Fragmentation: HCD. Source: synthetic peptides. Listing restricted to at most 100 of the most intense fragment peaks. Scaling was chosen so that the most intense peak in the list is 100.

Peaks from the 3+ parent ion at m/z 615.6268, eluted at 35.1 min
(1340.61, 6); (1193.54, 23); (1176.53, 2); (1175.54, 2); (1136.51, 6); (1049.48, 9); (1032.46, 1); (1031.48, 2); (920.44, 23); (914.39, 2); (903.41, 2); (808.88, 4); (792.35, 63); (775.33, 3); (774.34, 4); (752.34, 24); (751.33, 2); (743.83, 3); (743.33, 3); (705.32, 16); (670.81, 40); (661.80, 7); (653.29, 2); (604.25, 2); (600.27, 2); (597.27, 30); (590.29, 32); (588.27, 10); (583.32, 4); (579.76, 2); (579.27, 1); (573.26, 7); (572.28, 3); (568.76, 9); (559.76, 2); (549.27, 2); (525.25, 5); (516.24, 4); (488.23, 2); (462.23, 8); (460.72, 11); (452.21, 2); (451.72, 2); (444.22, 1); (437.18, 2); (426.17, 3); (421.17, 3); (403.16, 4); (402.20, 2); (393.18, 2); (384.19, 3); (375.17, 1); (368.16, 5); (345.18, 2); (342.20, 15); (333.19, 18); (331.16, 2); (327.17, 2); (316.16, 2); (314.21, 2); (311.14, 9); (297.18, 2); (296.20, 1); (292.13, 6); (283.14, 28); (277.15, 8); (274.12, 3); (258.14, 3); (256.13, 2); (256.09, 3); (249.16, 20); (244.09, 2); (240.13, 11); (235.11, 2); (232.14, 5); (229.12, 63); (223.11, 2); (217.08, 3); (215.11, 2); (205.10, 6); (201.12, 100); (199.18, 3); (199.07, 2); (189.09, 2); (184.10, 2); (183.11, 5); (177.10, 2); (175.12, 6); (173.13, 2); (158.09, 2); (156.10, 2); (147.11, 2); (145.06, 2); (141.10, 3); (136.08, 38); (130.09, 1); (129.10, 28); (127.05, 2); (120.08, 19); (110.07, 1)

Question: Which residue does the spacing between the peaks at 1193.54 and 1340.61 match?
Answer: The gap equals 147.07 and corresponds to phenylalanine (F), which has a residue mass of 147.07.

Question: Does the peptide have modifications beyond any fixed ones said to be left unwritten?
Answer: Modifications to report: none.

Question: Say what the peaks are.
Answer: 175.12 y1 +R; 232.14 y2 +G; 333.19 y3 +T; 462.23 y4 +E; 590.29 y5 +Q; 705.32 y6 +D; 792.35 y7 +S; 920.44 y8 +K; 460.72 y8 2+; 1049.48 y9 +E; 525.25 y9 2+; 1136.51 y10 +S; 568.76 y10 2+; 1193.54 y11 +G; 597.27 y11 2+; 1340.61 y12 +F; 670.81 y12 2+; 752.34 y13 2+ +Y; 808.88 y14 2+ +I; 229.12 b2 +DL; 342.20 b3 +I; 158.09 y1-NH3; 215.11 y2-NH3; 316.16 y3-NH3; 444.22 y4-H2O; 223.11 y4-NH3 2+; 572.28 y5-H2O; 573.26 y5-NH3; 774.34 y7-H2O; 903.41 y8-NH3; 451.72 y8-H2O 2+; 452.21 y8-NH3 2+; 1031.48 y9-H2O; 1032.46 y9-NH3; 516.24 y9-H2O 2+; 559.76 y10-H2O 2+; 588.27 y11-H2O 2+; 661.80 y12-H2O 2+; 743.33 y13-H2O 2+; 743.83 y13-NH3 2+; 201.12 a2; 314.21 a3; 127.05 GS-H2O internal; 145.06 GS internal; 177.10 FG-CO internal; 189.09 SE-CO internal; 199.07 SE-H2O internal; 205.10 FG internal; 217.08 SE internal; 240.13 EK-H2O internal; 244.09 DQ internal; 249.16 IY-CO internal; 258.14 EK internal; 274.12 FGS-H2O internal; 277.15 IY internal; 283.14 YF-CO internal; 292.13 FGS internal; 311.14 YF internal; 327.17 SEK-H2O internal; 345.18 SEK internal; 368.16 YFG internal; 402.20 GSEK internal; 421.17 FGSE internal; 120.08 immonium F; 136.08 immonium Y

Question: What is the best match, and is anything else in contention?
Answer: DLIYFGSEKSDQETGR
Est. probability: 99%

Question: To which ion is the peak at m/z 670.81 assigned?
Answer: The signal at m/z 670.81 is annotated y12 2+: the last 12 residues (FGSEKSDQETGR), charge 2+.